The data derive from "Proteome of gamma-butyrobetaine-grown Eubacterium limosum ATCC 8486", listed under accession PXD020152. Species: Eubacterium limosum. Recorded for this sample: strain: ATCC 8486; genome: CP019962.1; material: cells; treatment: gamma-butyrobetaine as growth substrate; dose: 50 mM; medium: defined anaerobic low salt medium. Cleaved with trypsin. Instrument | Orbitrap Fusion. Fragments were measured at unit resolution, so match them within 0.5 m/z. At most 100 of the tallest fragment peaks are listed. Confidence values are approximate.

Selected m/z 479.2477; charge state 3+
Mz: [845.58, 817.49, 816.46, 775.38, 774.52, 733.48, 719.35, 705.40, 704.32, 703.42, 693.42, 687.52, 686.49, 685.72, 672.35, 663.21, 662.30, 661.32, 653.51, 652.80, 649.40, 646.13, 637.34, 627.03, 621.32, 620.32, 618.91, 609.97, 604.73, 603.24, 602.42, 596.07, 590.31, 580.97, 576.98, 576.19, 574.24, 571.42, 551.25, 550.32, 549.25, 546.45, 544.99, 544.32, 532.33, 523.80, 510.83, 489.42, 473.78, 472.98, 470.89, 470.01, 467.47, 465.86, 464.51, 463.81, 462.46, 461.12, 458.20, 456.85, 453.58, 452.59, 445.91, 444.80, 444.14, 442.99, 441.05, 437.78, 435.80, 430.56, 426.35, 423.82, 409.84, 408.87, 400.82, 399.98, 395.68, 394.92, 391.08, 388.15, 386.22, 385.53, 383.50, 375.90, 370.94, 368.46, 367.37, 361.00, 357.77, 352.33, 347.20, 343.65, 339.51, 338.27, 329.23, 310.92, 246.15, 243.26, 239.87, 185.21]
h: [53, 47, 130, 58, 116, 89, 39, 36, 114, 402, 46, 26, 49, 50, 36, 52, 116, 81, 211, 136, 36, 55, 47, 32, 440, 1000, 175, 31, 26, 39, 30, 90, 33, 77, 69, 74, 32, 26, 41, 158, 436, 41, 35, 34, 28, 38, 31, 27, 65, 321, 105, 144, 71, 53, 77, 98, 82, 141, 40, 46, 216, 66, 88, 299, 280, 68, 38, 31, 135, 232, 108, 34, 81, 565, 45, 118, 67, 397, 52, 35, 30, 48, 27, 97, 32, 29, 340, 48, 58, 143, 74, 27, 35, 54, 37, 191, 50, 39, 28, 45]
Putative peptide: MNKSELIAAMAEK (confidence 99%)
Modified residues: none | Molecular formula: C60H106N16O20S2 | Calculated mass: 1434.7211 Da | Cleavages seen: 7 of 12 | Source protein: HU family DNA-binding protein (B2M23_07500, A0AAC9W269) | Taxon: Eubacterium limosum | Stretches of unproven order: K3-E5, A9-M10, A11-K13
Assigned peaks: 347.20 = y3, 549.25 = y5, 620.32 = y6, 310.92 = y6^2, 733.48 = y7, 367.37 = y7^2, 596.07 = y11^2, 652.80 = y12^2, 246.15 = b2, 590.31 = b5, 703.42 = b6, 352.33 = b6^2, 816.46 = b7, 408.87 = b7^2, 329.23 = y3-H2O, 444.14 = b8^2 or b4-NH3, 461.12 = b4 or y4-NH3, 550.32 = y5 13C, 621.32 = y6 13C, 704.32 = b6 13C, 817.49 = b7 13C